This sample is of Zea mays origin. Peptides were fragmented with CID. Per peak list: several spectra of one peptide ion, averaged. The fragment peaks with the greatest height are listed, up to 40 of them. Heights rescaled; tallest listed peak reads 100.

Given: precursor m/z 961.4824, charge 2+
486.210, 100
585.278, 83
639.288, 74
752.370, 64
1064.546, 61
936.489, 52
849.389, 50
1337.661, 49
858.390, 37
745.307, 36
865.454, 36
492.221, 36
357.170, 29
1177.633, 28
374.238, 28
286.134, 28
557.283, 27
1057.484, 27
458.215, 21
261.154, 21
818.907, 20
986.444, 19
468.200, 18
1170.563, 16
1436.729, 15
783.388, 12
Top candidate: ADVAEVC[Carbamidomethyl]IQALLFEESK
Certainty: 99%
Formula: C84H136N20O29S
Theoretical neutral mass: 1920.9503 Da
Intensity explained: 95%
Fragment ions:
int. LF 261.154
b3 286.134
b4 357.170
int. LLF 374.238
a5 458.215
b5-H2O 468.200
b5 486.210
y4 492.221
a6 557.283
b6 585.278
y5 639.288
b7 745.307
y6 752.370
y13 2+ 783.388
y14 2+ 818.907
b8 858.390
y7 865.454
y8 936.489
b9 986.444
b10 1057.484
y9 1064.546
b11 1170.563
y10 1177.633
y11 1337.661
y12 1436.729